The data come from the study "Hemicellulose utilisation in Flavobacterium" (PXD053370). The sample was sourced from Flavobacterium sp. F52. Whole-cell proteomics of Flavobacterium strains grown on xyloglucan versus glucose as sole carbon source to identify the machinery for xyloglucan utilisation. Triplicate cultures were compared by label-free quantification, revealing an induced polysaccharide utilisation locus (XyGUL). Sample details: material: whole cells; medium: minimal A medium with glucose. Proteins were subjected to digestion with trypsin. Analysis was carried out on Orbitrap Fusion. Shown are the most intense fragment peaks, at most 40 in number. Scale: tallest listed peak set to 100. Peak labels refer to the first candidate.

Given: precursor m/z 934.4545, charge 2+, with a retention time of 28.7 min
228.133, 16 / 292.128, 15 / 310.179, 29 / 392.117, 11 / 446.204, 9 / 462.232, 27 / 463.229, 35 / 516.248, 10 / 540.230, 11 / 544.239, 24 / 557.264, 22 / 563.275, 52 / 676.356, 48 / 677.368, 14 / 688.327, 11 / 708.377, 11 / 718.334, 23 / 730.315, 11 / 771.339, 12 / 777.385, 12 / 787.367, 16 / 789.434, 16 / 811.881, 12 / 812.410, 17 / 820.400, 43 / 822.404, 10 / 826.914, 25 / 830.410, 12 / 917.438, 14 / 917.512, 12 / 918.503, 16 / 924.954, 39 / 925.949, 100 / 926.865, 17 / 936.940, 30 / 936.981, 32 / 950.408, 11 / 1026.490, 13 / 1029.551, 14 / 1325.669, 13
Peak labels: 918.503 [y8+], 777.385 [y13++], 228.133 [b2+], 557.264 [b5+], 787.367 [b7+], 950.408 [b8+], 811.881 [y14-H2O++], 925.949 [precursor-NH3++]
Top candidate: NISQNTEYQILTSNDK [probable, 90%]
Molecular formula: C78H126N22O31 | Mass error: -0.8 ppm | Intensity explained: 24% | Backbone bonds with an ion: 5 of 15 | Neutral mass: 1866.894 Da